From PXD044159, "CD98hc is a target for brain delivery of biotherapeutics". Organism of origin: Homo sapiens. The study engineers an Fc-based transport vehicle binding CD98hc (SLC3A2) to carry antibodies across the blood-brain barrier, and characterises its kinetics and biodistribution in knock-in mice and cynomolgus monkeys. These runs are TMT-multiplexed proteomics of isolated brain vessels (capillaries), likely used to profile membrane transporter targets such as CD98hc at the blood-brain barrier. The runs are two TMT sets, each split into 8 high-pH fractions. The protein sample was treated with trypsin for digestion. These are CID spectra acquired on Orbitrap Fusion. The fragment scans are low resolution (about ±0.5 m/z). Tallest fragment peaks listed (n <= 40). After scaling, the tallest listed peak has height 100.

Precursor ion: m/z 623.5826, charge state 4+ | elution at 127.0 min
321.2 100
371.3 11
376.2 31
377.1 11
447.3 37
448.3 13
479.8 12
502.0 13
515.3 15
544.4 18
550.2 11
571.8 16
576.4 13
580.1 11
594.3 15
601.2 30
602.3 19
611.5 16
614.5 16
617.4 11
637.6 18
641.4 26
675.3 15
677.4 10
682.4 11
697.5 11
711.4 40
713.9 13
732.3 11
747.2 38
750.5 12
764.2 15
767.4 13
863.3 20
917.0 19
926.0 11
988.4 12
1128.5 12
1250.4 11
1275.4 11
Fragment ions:
y(1): 376.2
y(2): 447.3
y(3): 544.4
y(4): 641.4
y(4)(2+): 321.2
y(7)(2+): 479.8
y(8)(2+): 515.3
y(9)(2+): 571.8
y(12)(2+): 713.9
b(5): 502.0
b(6): 601.2
b(8): 863.3
b(13)(2+): 675.3
b(14)(2+): 732.3
b(15)(2+): 767.4
b(18)(2+): 926.0
b(18)-H2O(2+): 917.0
b(7) or y(13)(2+): 764.2
y(2) M+1: 448.3
Possible sequences:
* SDIDAVYVTTNGIIATSEPPAK(tmt) | 0.99
Modified residues: a TMT 6/10/11-plex tag on K22
Formula: C107[13C]4H180N25[15N]O38
Monoisotopic mass: 2490.3056 Da
Precursor error: -1.7 ppm
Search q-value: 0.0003
Taxon: Homo sapiens
Residues whose order the peaks leave open: S1-A5, Y7-V8, N11-I13, T16-E18